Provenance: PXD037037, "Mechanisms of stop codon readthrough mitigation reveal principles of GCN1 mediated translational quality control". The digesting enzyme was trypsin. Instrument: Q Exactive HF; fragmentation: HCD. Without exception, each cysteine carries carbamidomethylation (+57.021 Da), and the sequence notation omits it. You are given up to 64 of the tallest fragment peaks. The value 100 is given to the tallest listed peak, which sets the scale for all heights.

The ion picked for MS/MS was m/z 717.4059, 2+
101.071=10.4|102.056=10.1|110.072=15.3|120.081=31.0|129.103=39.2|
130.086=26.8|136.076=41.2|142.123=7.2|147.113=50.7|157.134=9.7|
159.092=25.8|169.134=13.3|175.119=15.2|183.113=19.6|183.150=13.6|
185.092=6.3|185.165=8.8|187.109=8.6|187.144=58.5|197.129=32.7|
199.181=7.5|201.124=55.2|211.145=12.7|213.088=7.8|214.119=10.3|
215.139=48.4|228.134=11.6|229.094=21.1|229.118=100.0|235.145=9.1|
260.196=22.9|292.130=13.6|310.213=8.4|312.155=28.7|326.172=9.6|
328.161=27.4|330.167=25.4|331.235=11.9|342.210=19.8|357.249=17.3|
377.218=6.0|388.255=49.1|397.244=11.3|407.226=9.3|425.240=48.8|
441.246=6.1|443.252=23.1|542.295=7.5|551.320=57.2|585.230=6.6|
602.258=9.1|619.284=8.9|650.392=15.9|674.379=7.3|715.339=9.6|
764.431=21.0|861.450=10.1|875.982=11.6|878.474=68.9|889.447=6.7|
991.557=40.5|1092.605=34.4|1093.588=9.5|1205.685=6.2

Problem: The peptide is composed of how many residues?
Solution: 13 residues long.

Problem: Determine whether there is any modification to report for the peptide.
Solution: None.

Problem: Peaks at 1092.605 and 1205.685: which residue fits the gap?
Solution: Gap 113.080: leucine or isoleucine (L/I), residue mass 113.084.

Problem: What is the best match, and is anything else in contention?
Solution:
#1 LDLTINNVYGAIK	very strong

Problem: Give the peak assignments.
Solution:
229.118 b2
878.474 y8
187.144 internal LT-CO
551.320 y5
201.124 a2
147.113 y1
388.255 y4
425.240 b4-H2O
215.139 internal LT
136.076 imm Y
991.557 y9
129.103 y1-H2O
1092.605 y10
197.129 internal LT-H2O
312.155 internal DLT-H2O
328.161 internal NNV
130.086 y1-NH3
330.167 internal DLT
443.252 b4
260.196 y2
229.094 internal NN
764.431 y7
650.392 y6
292.130 internal YGA
331.235 y3
228.134 internal IN
214.119 internal NV
861.450 y8-NH3
1205.685 y11
441.246 internal INNV

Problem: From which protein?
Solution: Putative UDP-glucuronosyltransferase ugt-60 (ugt-60, P34317, Caenorhabditis elegans), residues 420 to 432.

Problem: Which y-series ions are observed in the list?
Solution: y1, y2, y3, y4, y5, y6, y7, y8, y9, y10 and y11.